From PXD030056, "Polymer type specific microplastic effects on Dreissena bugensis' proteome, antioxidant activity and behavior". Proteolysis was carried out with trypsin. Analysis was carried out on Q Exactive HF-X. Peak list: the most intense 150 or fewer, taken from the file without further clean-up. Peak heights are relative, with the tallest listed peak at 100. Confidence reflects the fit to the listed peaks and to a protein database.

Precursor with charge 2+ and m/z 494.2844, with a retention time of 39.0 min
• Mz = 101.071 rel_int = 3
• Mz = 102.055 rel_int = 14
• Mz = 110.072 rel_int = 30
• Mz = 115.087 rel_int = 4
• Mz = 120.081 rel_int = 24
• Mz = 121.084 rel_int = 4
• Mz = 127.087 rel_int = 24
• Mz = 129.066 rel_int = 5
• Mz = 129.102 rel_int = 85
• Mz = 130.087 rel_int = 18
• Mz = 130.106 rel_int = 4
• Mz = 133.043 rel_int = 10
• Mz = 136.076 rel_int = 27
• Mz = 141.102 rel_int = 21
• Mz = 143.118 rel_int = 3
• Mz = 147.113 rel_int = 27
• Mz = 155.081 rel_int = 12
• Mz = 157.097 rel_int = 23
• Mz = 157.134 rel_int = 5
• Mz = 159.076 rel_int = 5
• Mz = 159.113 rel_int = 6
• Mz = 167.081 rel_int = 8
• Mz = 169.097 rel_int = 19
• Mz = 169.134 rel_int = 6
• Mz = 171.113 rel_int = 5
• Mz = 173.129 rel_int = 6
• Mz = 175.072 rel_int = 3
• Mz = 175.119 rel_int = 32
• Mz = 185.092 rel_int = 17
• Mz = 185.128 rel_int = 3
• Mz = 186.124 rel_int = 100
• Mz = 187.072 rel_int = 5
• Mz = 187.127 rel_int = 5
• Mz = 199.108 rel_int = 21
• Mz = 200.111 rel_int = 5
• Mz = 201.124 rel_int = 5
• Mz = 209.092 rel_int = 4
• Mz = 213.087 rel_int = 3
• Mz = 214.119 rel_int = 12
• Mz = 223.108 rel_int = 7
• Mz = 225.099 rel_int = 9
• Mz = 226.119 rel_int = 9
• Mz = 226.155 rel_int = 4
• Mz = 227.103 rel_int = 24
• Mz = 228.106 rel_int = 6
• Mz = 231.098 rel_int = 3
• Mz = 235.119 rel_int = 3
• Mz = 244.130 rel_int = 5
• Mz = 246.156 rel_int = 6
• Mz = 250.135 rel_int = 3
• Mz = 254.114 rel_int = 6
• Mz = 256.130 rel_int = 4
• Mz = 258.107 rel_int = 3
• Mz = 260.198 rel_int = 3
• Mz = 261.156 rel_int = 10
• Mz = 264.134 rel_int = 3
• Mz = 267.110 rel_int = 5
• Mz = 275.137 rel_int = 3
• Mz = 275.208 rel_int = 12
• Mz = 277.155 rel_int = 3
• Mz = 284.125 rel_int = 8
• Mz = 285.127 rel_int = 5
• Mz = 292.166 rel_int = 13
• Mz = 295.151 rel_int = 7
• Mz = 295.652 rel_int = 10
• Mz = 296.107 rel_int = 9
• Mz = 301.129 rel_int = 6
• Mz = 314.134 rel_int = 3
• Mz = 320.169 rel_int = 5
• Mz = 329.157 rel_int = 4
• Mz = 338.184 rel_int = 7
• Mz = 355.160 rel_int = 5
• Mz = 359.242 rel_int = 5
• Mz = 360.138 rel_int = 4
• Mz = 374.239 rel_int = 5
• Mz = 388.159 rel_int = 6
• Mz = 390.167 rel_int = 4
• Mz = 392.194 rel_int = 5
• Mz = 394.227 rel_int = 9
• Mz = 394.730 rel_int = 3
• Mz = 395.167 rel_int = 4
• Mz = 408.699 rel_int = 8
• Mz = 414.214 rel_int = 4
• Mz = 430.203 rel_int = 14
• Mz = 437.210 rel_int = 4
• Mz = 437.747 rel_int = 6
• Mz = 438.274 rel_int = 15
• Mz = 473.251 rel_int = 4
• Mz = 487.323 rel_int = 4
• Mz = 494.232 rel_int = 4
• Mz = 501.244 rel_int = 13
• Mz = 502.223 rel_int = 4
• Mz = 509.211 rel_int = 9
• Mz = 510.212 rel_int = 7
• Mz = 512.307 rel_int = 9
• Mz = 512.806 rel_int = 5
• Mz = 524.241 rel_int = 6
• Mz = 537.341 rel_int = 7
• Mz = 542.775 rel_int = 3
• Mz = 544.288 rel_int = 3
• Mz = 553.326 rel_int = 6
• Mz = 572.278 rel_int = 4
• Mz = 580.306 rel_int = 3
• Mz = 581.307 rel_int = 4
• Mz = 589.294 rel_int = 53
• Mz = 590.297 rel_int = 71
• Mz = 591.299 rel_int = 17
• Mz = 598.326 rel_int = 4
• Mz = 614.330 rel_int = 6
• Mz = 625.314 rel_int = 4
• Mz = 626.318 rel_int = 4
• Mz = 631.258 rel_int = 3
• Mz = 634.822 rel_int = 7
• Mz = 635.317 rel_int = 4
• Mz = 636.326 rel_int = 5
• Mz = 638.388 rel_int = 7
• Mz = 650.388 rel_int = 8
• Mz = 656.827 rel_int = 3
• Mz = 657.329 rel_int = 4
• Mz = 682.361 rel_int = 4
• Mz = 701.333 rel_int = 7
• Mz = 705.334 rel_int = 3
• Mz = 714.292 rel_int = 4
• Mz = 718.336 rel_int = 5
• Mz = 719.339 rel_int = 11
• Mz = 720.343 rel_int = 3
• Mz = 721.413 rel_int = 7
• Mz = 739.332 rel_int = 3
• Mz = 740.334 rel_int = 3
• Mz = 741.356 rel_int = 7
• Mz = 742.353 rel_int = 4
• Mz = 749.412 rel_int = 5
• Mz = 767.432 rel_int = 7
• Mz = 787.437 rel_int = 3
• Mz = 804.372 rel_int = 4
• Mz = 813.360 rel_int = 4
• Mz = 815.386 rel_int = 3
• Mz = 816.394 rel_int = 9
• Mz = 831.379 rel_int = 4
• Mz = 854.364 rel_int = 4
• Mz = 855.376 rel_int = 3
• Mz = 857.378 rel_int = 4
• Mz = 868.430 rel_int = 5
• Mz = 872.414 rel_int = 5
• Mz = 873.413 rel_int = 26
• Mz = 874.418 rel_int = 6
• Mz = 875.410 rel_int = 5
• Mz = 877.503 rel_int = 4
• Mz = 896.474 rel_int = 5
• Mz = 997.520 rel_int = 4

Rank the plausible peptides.
* ISHYIINK 0.99

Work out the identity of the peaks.
ion	m/z
imm H	110.072
y1-H2O	129.102
y1-NH3	130.087
y1-H2O isotope	130.106
imm Y	136.076
y1	147.113
a2	173.129
b2	201.124
y2-NH3	244.130
y2	261.156
b3-H2O	320.169
b3	338.184
y3	374.239
y6++	394.227
y6++ isotope	394.730
y7++	437.747
a4	473.251
y4	487.323
b4	501.244
b5	614.330
y5	650.388

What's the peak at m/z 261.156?
The peak at m/z 261.156 comes from y2, that is, the last 2 residues (NK), charge 1+.

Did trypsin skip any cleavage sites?
It has none.

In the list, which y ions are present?
y1, y2, y3, y4, y5, y6 and y7.

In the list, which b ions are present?
b2, b3, b4 and b5.